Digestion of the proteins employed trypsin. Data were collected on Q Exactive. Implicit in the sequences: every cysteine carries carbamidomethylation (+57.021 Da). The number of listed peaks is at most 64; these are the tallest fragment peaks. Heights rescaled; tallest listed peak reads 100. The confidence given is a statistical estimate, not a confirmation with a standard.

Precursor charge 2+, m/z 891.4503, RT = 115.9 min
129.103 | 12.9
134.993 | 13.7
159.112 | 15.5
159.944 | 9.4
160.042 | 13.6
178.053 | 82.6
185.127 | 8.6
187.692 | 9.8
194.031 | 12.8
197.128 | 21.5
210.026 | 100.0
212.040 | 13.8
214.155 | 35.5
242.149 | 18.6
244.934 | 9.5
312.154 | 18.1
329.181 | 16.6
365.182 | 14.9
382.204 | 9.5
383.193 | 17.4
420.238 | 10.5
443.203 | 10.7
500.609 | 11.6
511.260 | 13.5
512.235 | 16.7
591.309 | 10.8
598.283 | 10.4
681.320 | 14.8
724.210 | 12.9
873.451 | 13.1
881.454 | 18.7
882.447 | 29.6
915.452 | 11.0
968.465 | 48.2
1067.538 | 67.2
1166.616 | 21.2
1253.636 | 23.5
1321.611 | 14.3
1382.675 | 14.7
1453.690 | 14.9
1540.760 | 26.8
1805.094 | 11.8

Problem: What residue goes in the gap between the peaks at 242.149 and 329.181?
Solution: That is a gap of 87.032, so it matches serine (S) (residue mass 87.032).

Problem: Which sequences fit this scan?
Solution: QLSAESVVSSLNEQYK
Match confidence: high

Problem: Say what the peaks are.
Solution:
* 129.103 = y1-H2O
* 214.155 = a2
* 242.149 = b2
* 312.154 = b3-NH3
* 329.181 = b3
* 382.204 = b4-H2O
* 383.193 = b4-NH3
* 512.235 = b5-NH3
* 598.283 = b6-H2O
* 681.320 = y5
* 882.447 = parent-H2O++
* 968.465 = y8
* 1067.538 = y9
* 1166.616 = y10
* 1253.636 = y11
* 1382.675 = y12
* 1540.760 = y14

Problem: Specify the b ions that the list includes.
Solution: b2 and b3.